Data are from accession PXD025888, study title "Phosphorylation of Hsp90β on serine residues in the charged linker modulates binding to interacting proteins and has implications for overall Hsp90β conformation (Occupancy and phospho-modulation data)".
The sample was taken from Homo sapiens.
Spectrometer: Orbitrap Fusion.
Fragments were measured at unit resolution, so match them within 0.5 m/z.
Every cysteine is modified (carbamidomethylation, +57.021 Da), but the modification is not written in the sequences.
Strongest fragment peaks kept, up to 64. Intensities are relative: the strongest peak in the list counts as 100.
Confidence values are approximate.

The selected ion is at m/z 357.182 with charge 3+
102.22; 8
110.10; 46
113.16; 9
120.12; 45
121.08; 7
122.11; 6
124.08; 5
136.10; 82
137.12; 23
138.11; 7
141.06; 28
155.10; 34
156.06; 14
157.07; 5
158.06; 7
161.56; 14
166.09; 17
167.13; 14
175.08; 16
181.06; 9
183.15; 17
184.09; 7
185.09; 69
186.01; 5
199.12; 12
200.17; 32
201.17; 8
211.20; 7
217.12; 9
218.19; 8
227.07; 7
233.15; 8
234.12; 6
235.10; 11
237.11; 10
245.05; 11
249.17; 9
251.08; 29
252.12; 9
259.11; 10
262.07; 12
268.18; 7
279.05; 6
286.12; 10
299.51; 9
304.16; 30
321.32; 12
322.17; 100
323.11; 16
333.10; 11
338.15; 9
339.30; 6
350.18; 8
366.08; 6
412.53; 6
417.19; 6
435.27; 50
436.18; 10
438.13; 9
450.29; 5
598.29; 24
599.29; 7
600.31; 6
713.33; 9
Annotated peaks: 110.10 (imm(H)), 136.10 (imm(Y)), 185.09 (y1), 200.17 (a2 or y4+++), 299.51 (y4++), 304.16 (y2-H2O), 322.17 (y2), 417.19 (y3-H2O), 435.27 (y3), 436.18 (y3 isotope), 598.29 (y4), 599.29 (y4 isotope), 713.33 (y5)
Top hit: NIEDYIHR[Label:13C(6)15N(4)]
Confidence: confident, 99%
Alternatives: none
Modifications: a heavy SILAC label on R8
Bonds covered: 5 of 7
Species: Homo sapiens
Measured neutral mass: 1068.524 Da
Order not shown by the fragments: N1-E3